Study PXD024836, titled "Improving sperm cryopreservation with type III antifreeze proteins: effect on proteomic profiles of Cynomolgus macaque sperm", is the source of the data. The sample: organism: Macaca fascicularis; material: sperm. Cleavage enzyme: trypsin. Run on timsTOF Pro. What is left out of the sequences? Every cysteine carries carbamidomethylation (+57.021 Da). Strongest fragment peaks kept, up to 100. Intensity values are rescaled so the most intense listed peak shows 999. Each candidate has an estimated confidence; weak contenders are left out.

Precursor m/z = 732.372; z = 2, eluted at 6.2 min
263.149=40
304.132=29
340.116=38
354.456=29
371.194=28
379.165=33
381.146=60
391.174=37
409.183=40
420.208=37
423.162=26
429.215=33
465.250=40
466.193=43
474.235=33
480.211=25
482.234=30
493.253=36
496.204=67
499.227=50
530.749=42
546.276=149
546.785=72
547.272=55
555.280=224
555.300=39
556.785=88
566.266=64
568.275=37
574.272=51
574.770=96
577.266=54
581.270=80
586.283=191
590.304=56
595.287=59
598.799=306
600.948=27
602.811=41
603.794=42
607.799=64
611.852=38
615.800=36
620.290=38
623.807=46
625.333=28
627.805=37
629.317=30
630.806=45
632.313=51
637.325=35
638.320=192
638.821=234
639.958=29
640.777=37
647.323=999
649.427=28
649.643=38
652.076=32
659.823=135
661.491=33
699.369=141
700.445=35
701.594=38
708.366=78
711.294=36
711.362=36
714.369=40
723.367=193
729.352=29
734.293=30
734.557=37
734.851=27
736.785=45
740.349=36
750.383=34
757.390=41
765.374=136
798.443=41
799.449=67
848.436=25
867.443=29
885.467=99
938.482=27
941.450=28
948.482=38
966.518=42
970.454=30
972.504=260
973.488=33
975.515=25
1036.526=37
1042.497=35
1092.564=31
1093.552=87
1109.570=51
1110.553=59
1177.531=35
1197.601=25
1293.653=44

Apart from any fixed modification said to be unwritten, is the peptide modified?
No modifications to list.

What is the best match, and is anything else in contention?
#1 GLPSHSSVISQHSK	very high

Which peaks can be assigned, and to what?
371.194: y3, 586.283: y5, 699.369: y6, 798.443: y7, 885.467: y8, 972.504: y9, 1109.570: y10, 555.280: y10++, 598.799: y11++, 1293.653: y12, 647.323: y12++, 765.374: b8, 1093.552: b11, 547.272: b11++, 615.800: b12++, 482.234: y4-NH3, 568.275: y5-H2O, 867.443: y8-H2O, 546.276: y10-H2O++, 638.320: y12-H2O++, 638.821: y12-NH3++, 474.235: b5-H2O, 723.367: precursor-H2O++

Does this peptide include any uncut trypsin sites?
No missed sites.

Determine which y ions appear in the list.
y3, y5, y6, y7, y8, y9, y10, y11 and y12.